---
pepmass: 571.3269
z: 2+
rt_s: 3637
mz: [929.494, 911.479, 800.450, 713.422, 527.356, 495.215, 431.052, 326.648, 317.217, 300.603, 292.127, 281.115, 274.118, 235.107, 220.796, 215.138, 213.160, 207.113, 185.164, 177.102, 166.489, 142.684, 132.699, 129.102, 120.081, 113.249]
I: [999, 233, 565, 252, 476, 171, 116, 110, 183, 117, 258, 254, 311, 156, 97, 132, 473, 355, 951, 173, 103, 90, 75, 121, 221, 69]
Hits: {"VLESGEPIGLK": 0.99}
Elemental formula: C51H88N12O17 | Monoisotopic mass: 1140.6390 Da | Mass error: +0.2 ppm | Cleavages seen: 5 of 10 | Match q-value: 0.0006 | Observed mass: 1140.639 Da | Order taken from the database: V1-L2, G5-E6, P7-I8, G9-K11
Identified fragments: {"y9": 929.494, "a2": 185.164, "y8": 800.450, "y5": 527.356, "b2": 213.160, "y7": 713.422, "y9-H2O": 911.479, "y3": 317.217, "y1-H2O": 129.102}

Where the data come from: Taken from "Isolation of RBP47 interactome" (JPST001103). The sample was obtained from Arabidopsis thaliana. The sample: material: leaf; extract: anti-GFP immunoprecipitate, on-bead tryptic digest. Cleavage enzyme: trypsin. Measured on LTQ Orbitrap.